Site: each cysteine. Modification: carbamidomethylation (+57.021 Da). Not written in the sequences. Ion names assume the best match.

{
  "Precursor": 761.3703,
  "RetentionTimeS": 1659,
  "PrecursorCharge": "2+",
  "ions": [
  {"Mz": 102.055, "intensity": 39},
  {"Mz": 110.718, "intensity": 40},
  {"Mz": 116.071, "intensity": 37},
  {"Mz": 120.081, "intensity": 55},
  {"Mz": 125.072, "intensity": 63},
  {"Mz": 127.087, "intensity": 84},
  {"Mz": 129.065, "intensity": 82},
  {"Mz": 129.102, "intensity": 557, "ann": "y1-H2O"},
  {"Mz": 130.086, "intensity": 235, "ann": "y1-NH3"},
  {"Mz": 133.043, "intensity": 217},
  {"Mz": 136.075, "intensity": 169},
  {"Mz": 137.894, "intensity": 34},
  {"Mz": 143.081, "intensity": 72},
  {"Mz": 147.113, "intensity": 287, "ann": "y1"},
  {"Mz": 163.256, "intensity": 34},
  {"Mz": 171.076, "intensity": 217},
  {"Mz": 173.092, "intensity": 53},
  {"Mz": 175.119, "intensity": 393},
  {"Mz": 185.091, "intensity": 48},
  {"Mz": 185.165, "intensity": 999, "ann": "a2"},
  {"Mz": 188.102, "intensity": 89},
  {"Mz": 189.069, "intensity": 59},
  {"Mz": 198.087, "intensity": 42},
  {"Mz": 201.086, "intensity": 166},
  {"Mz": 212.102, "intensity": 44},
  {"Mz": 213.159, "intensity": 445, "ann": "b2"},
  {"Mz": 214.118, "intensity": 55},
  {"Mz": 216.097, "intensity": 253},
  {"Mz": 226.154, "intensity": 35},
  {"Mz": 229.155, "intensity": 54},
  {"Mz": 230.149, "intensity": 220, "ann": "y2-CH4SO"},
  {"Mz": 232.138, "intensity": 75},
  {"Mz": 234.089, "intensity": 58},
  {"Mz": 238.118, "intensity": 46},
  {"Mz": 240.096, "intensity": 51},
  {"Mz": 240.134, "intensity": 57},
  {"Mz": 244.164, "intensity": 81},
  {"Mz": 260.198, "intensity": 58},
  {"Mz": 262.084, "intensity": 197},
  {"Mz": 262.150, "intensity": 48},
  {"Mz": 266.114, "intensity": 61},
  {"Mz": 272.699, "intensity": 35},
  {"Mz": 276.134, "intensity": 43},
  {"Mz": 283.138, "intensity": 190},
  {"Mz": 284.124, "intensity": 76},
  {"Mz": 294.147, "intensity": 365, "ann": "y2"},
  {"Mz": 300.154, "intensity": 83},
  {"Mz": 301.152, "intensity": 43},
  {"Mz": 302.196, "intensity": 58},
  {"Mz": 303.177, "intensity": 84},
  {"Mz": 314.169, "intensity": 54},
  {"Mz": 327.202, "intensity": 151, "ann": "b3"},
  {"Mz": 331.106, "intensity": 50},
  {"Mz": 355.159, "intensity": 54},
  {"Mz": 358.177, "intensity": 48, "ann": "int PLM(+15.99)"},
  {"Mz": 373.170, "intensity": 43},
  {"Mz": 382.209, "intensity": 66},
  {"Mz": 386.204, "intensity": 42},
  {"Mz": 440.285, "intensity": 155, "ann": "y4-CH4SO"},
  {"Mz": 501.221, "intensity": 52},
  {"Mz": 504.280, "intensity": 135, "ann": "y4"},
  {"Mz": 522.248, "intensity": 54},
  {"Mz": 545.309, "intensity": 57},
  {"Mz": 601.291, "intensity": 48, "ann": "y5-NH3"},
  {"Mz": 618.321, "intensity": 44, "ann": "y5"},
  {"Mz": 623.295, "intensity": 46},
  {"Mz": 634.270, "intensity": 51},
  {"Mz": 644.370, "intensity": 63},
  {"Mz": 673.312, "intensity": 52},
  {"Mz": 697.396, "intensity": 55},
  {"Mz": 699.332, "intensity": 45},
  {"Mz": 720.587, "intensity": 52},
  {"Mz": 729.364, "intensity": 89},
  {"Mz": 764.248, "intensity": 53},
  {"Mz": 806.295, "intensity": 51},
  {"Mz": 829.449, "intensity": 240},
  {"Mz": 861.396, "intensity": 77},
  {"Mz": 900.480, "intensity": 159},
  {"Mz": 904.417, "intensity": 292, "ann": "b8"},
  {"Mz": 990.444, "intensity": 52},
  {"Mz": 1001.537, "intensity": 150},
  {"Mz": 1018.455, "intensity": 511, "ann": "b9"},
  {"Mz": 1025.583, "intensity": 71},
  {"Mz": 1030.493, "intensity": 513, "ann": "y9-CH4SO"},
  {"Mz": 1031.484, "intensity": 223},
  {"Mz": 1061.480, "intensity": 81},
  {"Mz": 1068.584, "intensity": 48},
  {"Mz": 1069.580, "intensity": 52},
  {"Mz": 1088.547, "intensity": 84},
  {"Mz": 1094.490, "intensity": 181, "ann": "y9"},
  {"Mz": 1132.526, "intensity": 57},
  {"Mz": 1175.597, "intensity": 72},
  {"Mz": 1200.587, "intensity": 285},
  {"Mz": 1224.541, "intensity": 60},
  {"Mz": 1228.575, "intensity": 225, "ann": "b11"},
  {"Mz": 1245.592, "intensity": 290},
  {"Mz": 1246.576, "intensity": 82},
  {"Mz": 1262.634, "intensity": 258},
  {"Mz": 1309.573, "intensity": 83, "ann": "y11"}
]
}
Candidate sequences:
* LVNTPNQDNPLM(+15.99)K plus a sodium ion in place of a proton (+21.982 Da), site not determined, highly likely, 90%
Protein match: Superoxide dismutase (PTTT1_LOCUS13902, A0A8J9S3M0); Protein positions: 142-154; Taxon: Phaeodactylum tricornutum; Measured neutral mass: 1520.726 Da

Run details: Sample source (organism): Phaeodactylum tricornutum. Sample conditions: strain: Pt1 CCMP2561; material: cells; time: 7 days. Digested with trypsin. Acquisition details: instrument Q Exactive HF, fragmentation HCD.